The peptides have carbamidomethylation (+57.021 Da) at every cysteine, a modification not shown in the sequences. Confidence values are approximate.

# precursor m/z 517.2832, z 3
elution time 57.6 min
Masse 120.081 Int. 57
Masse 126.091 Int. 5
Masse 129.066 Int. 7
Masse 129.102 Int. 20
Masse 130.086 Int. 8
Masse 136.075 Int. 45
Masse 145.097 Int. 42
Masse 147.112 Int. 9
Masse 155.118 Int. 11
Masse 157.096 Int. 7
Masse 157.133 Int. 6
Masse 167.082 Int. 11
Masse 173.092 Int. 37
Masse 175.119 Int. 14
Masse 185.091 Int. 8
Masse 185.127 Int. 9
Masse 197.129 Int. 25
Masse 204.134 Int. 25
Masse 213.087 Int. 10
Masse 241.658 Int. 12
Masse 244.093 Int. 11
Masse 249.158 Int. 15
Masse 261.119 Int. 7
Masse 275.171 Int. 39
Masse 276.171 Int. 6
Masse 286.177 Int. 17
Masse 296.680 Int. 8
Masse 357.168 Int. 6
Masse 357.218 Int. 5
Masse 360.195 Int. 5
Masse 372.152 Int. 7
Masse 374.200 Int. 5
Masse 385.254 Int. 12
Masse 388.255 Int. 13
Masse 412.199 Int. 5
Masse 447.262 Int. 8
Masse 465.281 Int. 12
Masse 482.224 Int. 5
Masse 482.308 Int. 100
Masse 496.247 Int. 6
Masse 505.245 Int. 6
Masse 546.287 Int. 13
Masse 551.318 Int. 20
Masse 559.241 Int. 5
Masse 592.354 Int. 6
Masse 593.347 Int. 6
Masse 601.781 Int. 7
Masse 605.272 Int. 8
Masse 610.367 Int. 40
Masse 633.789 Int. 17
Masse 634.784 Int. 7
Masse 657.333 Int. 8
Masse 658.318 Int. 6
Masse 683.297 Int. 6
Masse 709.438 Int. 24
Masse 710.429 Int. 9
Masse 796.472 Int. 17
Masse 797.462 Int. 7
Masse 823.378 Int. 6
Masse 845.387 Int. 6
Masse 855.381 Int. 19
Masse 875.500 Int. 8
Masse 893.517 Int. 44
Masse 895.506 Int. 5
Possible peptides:
  TALAGDQPSVQPPLR	0.99
Calculated mass: 1548.8260 Da; Error: +1.1 ppm; From protein: Filamin-A (FLNA, P21333); Location: 1739-1753; Precursor neutral mass: 1548.828 Da; Stretches of unproven order: T1-A2, G5-Q7, P13-L14
Fragment assignments:
Masse 120.081 Int. 57 "?"
Masse 126.091 Int. 5 "?"
Masse 129.066 Int. 7 "internal AG"
Masse 129.102 Int. 20 "?"
Masse 130.086 Int. 8 "?"
Masse 136.075 Int. 45 "?"
Masse 145.097 Int. 42 "a2"
Masse 147.112 Int. 9 "?"
Masse 155.118 Int. 11 "?"
Masse 157.096 Int. 7 "internal PS-CO"
Masse 157.133 Int. 6 "internal AL-CO"
Masse 167.082 Int. 11 "internal PS-H2O"
Masse 173.092 Int. 37 "b2"
Masse 175.119 Int. 14 "y1"
Masse 185.091 Int. 8 "internal PS"
Masse 185.127 Int. 9 "internal AL"
Masse 197.129 Int. 25 "?"
Masse 204.134 Int. 25 "?"
Masse 213.087 Int. 10 "?"
Masse 241.658 Int. 12 "y4^2"
Masse 244.093 Int. 11 "internal DQ"
Masse 249.158 Int. 15 "?"
Masse 261.119 Int. 7 "?"
Masse 275.171 Int. 39 "?"
Masse 276.171 Int. 6 "?"
Masse 286.177 Int. 17 "b3"
Masse 296.680 Int. 8 "?"
Masse 357.168 Int. 6 "?"
Masse 357.218 Int. 5 "b4"
Masse 360.195 Int. 5 "?"
Masse 372.152 Int. 7 "internal AGDQ"
Masse 374.200 Int. 5 "?"
Masse 385.254 Int. 12 "y3"
Masse 388.255 Int. 13 "?"
Masse 412.199 Int. 5 "?"
Masse 447.262 Int. 8 "y8^2"
Masse 465.281 Int. 12 "y4-NH3"
Masse 482.224 Int. 5 "?"
Masse 482.308 Int. 100 "y4"
Masse 496.247 Int. 6 "?"
Masse 505.245 Int. 6 "?"
Masse 546.287 Int. 13 "?"
Masse 551.318 Int. 20 "?"
Masse 559.241 Int. 5 "?"
Masse 592.354 Int. 6 "?"
Masse 593.347 Int. 6 "y5-NH3"
Masse 601.781 Int. 7 "?"
Masse 605.272 Int. 8 "?"
Masse 610.367 Int. 40 "y5"
Masse 633.789 Int. 17 "?"
Masse 634.784 Int. 7 "?"
Masse 657.333 Int. 8 "b7"
Masse 658.318 Int. 6 "?"
Masse 683.297 Int. 6 "?"
Masse 709.438 Int. 24 "y6"
Masse 710.429 Int. 9 "?"
Masse 796.472 Int. 17 "y7"
Masse 797.462 Int. 7 "?"
Masse 823.378 Int. 6 "?"
Masse 845.387 Int. 6 "?"
Masse 855.381 Int. 19 "?"
Masse 875.500 Int. 8 "y8-H2O"
Masse 893.517 Int. 44 "y8"
Masse 895.506 Int. 5 "?"

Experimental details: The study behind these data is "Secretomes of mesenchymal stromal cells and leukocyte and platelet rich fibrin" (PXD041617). Origin (species): Homo sapiens. Recorded for this sample: material: L-PRF conditioned medium; extract: conditioned medium, 3 kDa ultrafiltration. The enzyme used for digestion was trypsin. Acquisition: HCD on LTQ Orbitrap Elite.